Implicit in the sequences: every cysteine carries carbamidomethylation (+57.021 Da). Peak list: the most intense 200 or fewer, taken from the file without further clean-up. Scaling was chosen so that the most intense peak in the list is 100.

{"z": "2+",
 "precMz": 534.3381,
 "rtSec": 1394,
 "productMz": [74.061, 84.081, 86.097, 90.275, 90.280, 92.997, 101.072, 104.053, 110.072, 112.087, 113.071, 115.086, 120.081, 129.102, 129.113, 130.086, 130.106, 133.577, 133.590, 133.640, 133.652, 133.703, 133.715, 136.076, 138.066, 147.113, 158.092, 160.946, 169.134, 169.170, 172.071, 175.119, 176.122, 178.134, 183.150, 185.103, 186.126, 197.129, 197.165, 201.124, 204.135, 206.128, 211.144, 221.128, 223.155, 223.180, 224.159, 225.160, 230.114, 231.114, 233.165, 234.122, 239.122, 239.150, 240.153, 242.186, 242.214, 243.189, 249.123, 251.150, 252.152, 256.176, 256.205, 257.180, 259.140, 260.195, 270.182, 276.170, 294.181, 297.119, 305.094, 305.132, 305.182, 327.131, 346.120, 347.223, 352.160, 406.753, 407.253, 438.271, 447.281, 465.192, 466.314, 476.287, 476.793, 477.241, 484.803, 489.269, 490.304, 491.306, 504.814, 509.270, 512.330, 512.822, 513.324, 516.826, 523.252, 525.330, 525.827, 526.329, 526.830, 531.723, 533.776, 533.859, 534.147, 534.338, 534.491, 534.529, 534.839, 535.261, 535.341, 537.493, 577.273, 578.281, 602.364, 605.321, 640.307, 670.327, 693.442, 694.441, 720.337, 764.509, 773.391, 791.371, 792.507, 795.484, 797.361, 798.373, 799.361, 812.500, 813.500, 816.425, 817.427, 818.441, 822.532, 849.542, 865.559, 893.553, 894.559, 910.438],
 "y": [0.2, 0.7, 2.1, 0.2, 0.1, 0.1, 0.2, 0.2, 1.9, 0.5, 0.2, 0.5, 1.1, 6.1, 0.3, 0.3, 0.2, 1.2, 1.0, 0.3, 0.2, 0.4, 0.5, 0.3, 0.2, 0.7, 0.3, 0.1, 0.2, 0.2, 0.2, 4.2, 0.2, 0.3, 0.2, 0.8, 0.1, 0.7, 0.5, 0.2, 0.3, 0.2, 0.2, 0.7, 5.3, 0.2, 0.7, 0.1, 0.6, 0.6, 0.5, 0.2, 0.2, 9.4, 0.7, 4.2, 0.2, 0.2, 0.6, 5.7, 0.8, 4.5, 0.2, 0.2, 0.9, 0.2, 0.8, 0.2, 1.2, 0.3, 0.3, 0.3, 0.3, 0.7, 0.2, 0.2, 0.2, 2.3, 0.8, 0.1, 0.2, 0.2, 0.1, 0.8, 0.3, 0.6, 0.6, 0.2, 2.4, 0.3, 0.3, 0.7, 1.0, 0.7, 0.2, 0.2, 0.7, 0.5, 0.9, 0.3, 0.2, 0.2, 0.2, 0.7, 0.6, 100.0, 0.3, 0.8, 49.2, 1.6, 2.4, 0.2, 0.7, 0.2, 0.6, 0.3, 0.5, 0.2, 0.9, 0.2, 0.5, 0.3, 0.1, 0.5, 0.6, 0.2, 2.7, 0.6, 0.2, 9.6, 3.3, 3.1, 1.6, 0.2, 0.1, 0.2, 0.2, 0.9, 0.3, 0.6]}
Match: VRPLLNVTR (99%)
Chemical formula: C47H86N16O12; Theoretical neutral mass: 1066.6611 Da; Precursor error: +0.5 ppm; Explained intensity: 74%; Residues whose order the peaks leave open: P3-L4, L5-N6
Fragment matches: 74.061 immonium T, 86.097 immonium L/I, 112.087 immonium R-NH3, 129.113 immonium R, 158.092 y1-NH3, 175.119 y1, 176.122 y1 iso1, 239.150 b2-NH3, 240.153 b2-NH3 iso1, 256.176 b2, 257.180 b2 iso1, 259.140 y2-NH3, 276.170 y2, 347.223 b6^2, 406.753 y7^2, 407.253 y7^2 iso1, 438.271 b8-H2O^2, 447.281 b8^2, 466.314 b4, 476.287 y8-NH3^2, 476.793 y8-NH3^2 iso1, 484.803 y8^2, 525.330 parent-H2O^2, 525.827 parent-NH3^2, 526.329 parent-NH3^2 iso1, 526.830 parent-NH3^2 iso2, 534.338 parent^2, 534.839 parent^2 iso1, 535.341 parent^2 iso2, 602.364 y5, 693.442 b6, 694.441 b6 iso1, 764.509 a7, 792.507 b7, 812.500 y7, 813.500 y7 iso1, 865.559 a8, 893.553 b8, 894.559 b8 iso1

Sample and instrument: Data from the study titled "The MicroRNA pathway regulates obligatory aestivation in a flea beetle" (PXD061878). The sample material stems from Psylliodes chrysocephalus. Recorded for this sample: material: whole body, adult females (pool of 4). The peptides result from digestion with trypsin. Spectra from Q Exactive, fragmentation method HCD.